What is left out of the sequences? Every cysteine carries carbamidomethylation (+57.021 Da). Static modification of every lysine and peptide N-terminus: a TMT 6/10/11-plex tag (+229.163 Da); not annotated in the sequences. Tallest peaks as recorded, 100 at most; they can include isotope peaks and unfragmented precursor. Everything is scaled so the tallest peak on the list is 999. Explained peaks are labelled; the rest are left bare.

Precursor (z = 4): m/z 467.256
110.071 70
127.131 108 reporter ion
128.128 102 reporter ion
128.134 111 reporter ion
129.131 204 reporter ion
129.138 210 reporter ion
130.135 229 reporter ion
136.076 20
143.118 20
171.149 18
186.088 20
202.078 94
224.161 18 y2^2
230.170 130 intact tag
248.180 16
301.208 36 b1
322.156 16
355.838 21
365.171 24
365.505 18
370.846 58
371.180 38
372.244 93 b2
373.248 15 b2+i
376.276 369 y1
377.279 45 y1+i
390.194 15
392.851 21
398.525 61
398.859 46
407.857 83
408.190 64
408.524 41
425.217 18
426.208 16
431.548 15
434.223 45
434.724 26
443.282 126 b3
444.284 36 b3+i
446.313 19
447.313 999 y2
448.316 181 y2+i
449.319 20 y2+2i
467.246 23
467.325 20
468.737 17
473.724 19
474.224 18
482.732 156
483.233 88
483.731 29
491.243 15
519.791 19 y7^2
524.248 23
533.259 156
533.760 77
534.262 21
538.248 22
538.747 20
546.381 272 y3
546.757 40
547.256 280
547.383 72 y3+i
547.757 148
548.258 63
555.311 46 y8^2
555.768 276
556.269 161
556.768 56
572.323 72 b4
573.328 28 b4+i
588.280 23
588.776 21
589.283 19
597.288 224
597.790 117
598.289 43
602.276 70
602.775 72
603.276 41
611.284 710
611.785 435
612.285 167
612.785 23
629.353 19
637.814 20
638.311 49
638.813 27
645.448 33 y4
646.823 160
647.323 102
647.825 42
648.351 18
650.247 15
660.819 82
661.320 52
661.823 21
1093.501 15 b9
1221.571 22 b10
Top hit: AAAEGQANEQVVAK and a sodium ion in place of a proton (+21.982 Da), position not fixed by the fragments [probable, 90%]

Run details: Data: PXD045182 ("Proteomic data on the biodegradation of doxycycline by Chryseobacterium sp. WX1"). Sample organism: Chryseobacterium sp. P567. Conditions of this sample: strain: WX1; material: cells; time: 24 h; medium: doxycycline degradation medium. Digest: trypsin. MS2 spectra: HCD, acquired on Orbitrap Exploris 480.